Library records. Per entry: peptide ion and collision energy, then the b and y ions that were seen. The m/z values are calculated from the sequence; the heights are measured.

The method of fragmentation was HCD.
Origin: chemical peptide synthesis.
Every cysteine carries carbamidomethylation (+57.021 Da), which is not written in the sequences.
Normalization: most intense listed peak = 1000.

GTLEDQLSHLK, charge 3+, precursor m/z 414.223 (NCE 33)
mz 147.113 intens 1000 <y1>
mz 159.076 intens 232 <b2>
mz 260.197 intens 565 <y2>
mz 363.219 intens 68 <y6(2+)>
mz 397.256 intens 324 <y3>
mz 420.732 intens 82 <y7(2+)>
mz 484.288 intens 691 <y4>
mz 597.372 intens 422 <y5>
mz 725.430 intens 109 <y6>
mz 840.457 intens 551 <y7>
mz 969.500 intens 199 <y8>

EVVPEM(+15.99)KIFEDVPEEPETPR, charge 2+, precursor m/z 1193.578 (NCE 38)
mz 175.119 intens 159 <y1>
mz 229.118 intens 557 <b2>
mz 272.172 intens 306 <y2>
mz 373.219 intens 353 <y3>
mz 599.315 intens 898 <y5>
mz 728.357 intens 173 <y6>
mz 954.453 intens 1000 <y8>
mz 1053.521 intens 720 <y9>
mz 1168.548 intens 289 <y10>
mz 1297.591 intens 154 <y11>
mz 1444.659 intens 176 <y12>

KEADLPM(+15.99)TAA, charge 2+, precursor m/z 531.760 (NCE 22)
mz 161.092 intens 334 <y2>
mz 258.145 intens 28 <b2>
mz 262.140 intens 269 <y3>
mz 327.676 intens 50 <b6(2+)>
mz 329.182 intens 58 <b3>
mz 401.194 intens 319 <b7(2+)>
mz 409.175 intens 28 <y4>
mz 444.209 intens 130 <b4>
mz 451.718 intens 839 <b8(2+)>
mz 487.237 intens 875 <b9(2+)>
mz 506.228 intens 871 <y5>
mz 557.293 intens 1000 <b5>
mz 619.312 intens 91 <y6>
mz 654.346 intens 70 <b6>
mz 801.381 intens 562 <b7>
mz 902.429 intens 572 <b8>
mz 973.466 intens 63 <b9>

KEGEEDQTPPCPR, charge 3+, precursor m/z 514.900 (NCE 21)
mz 175.119 intens 2 <y1>
mz 258.145 intens 6 <b2>
mz 265.131 intens 12 <y4(2+)>
mz 272.172 intens 11 <y2>
mz 313.658 intens 1000 <y5(2+)>
mz 315.166 intens 2 <b3>
mz 344.643 intens 14 <b6(2+)>
mz 364.181 intens 67 <y6(2+)>
mz 408.672 intens 105 <b7(2+)>
mz 432.202 intens 10 <y3>
mz 444.209 intens 16 <b4>
mz 459.196 intens 318 <b8(2+)>
mz 507.722 intens 27 <b9(2+)>
mz 529.255 intens 230 <y4>
mz 573.251 intens 26 <b5>
mz 626.308 intens 844 <y5>
mz 636.264 intens 4 <b11(2+)>
mz 688.278 intens 60 <b6>
mz 727.356 intens 70 <y6>
mz 816.337 intens 186 <b7>
mz 917.385 intens 268 <b8>

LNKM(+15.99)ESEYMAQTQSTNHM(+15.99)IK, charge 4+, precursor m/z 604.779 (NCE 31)
mz 147.113 intens 327 <y1>
mz 228.134 intens 138 <b2>
mz 260.197 intens 86 <y2>
mz 407.232 intens 81 <y3>
mz 423.711 intens 54 <y7(2+)>
mz 424.695 intens 62 <b7(2+)>
mz 487.740 intens 64 <y8(2+)>
mz 506.226 intens 59 <b8(2+)>
mz 538.264 intens 375 <y9(2+)>
mz 544.291 intens 86 <y4>
mz 602.293 intens 185 <y10(2+)>
mz 632.307 intens 73 <b5>
mz 637.812 intens 1000 <y11(2+)>
mz 703.332 intens 450 <y12(2+)>
mz 719.339 intens 64 <b6>
mz 757.334 intens 456 <b19(3+)>
mz 768.342 intens 67 <y19(3+)>
mz 784.863 intens 163 <y13(2+)>
mz 846.414 intens 390 <y7>
mz 848.382 intens 279 <b7>
mz 849.385 intens 84 <y14(2+)>
mz 974.472 intens 153 <y8>
mz 1075.520 intens 283 <y9>

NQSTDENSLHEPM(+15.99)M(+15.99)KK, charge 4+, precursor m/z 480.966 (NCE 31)
mz 147.113 intens 478 <y1>
mz 243.109 intens 758 <b2>
mz 275.208 intens 121 <y2>
mz 311.482 intens 91 <y7(3+)>
mz 330.141 intens 64 <b3>
mz 333.669 intens 285 <y5(2+)>
mz 349.177 intens 67 <y8(3+)>
mz 378.188 intens 99 <y9(3+)>
mz 398.191 intens 57 <y6(2+)>
mz 416.202 intens 108 <y10(3+)>
mz 422.243 intens 58 <y3>
mz 459.216 intens 122 <y11(3+)>
mz 466.720 intens 885 <y7(2+)>
mz 497.559 intens 119 <y12(3+)>
mz 523.262 intens 339 <y8(2+)>
mz 531.241 intens 160 <y13(3+)>
mz 546.215 intens 146 <b5>
mz 566.778 intens 691 <y9(2+)>
mz 569.279 intens 107 <y4>
mz 623.800 intens 785 <y10(2+)>
mz 666.331 intens 527 <y5>
mz 675.258 intens 87 <b6>
mz 688.321 intens 454 <y11(2+)>
mz 745.834 intens 1000 <y12(2+)>
mz 795.374 intens 212 <y6>
mz 796.358 intens 199 <y13(2+)>
mz 932.433 intens 193 <y7>

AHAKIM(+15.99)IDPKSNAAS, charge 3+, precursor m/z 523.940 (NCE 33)
mz 106.050 intens 428 <y1>
mz 177.087 intens 217 <y2>
mz 209.103 intens 1000 <b2>
mz 248.124 intens 10 <y3>
mz 280.140 intens 177 <b3>
mz 334.681 intens 39 <b6(2+)>
mz 337.677 intens 18 <y7(2+)>
mz 391.223 intens 75 <b7(2+)>
mz 408.235 intens 88 <b4>
mz 448.737 intens 639 <b8(2+)>
mz 497.263 intens 61 <b9(2+)>
mz 521.319 intens 103 <b5>
mz 561.310 intens 107 <b10(2+)>
mz 577.294 intens 20 <y6>
mz 604.826 intens 73 <b11(2+)>
mz 645.840 intens 20 <y12(2+)>
mz 661.848 intens 78 <b12(2+)>
mz 668.355 intens 74 <b6>
mz 674.347 intens 314 <y7>
mz 681.358 intens 130 <y13(2+)>
mz 697.366 intens 134 <b13(2+)>
mz 732.885 intens 37 <b14(2+)>
mz 749.888 intens 12 <y14(2+)>
mz 781.439 intens 60 <b7>
mz 789.374 intens 35 <y8>
mz 896.466 intens 300 <b8>
mz 902.458 intens 22 <y9>
mz 993.519 intens 9 <b9>
mz 1049.493 intens 14 <y10>
mz 1121.614 intens 16 <b10>
mz 1162.577 intens 10 <y11>

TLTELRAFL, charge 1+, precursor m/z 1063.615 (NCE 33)
mz 215.139 intens 173 <b2>
mz 316.187 intens 103 <b3>
mz 445.229 intens 205 <b4>
mz 506.309 intens 211 <y4>
mz 558.313 intens 74 <b5>
mz 619.393 intens 1000 <y5>
mz 714.414 intens 537 <b6>
mz 748.435 intens 60 <y6>
mz 785.452 intens 133 <b7>
mz 849.483 intens 37 <y7>
mz 932.520 intens 162 <b8>
mz 962.567 intens 57 <y8>

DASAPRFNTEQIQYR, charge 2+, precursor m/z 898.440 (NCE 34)
mz 175.119 intens 1000 <y1>
mz 187.071 intens 233 <b2>
mz 274.103 intens 197 <b3>
mz 338.182 intens 120 <y2>
mz 466.241 intens 173 <y3>
mz 707.383 intens 151 <y5>
mz 726.373 intens 175 <y11(2+)>
mz 805.408 intens 96 <y13(2+)>
mz 836.426 intens 123 <y6>
mz 840.926 intens 653 <y14(2+)>